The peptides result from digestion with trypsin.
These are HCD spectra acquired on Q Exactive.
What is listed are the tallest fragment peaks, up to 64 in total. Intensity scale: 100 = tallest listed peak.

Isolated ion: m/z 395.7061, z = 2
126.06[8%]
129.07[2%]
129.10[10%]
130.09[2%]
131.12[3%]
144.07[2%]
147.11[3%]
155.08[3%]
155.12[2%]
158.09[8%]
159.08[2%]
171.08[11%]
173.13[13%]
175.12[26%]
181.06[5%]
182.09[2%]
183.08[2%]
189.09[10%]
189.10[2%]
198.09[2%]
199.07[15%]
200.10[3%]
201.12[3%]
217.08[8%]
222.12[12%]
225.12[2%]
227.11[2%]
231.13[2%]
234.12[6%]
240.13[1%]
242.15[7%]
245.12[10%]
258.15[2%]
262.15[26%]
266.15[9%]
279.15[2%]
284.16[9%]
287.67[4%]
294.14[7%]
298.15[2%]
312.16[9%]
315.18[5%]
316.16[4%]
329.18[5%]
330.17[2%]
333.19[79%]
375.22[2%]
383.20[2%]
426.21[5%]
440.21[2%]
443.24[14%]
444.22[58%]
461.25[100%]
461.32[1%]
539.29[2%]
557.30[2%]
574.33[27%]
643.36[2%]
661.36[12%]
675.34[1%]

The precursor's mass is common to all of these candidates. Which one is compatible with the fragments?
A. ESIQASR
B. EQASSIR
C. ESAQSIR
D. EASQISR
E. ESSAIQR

A, namely ESIQASR. b and y ions matched to peaks: 10 for A, 2 for B, 5 for C, 3 for D and 5 for E.

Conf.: almost certain
What each peak is:
m/z 175.12: y(1)
m/z 262.15: y(2)
m/z 333.19: y(3)
m/z 461.25: y(4)
m/z 231.13: y(4) 2+
m/z 574.33: y(5)
m/z 287.67: y(5) 2+
m/z 661.36: y(6)
m/z 217.08: b(2)
m/z 330.17: b(3)
m/z 158.09: y(1)-NH3
m/z 245.12: y(2)-NH3
m/z 315.18: y(3)-H2O
m/z 316.16: y(3)-NH3
m/z 443.24: y(4)-H2O
m/z 444.22: y(4)-NH3
m/z 222.12: y(4)-H2O 2+
m/z 557.30: y(5)-NH3
m/z 279.15: y(5)-NH3 2+
m/z 643.36: y(6)-H2O
m/z 199.07: b(2)-H2O
m/z 312.16: b(3)-H2O
m/z 440.21: b(4)-H2O
m/z 189.09: a(2)
m/z 159.08: AS internal
m/z 173.13: SI-CO internal
m/z 200.10: QA internal
m/z 201.12: SI internal
m/z 242.15: IQ internal
m/z 329.18: SIQ internal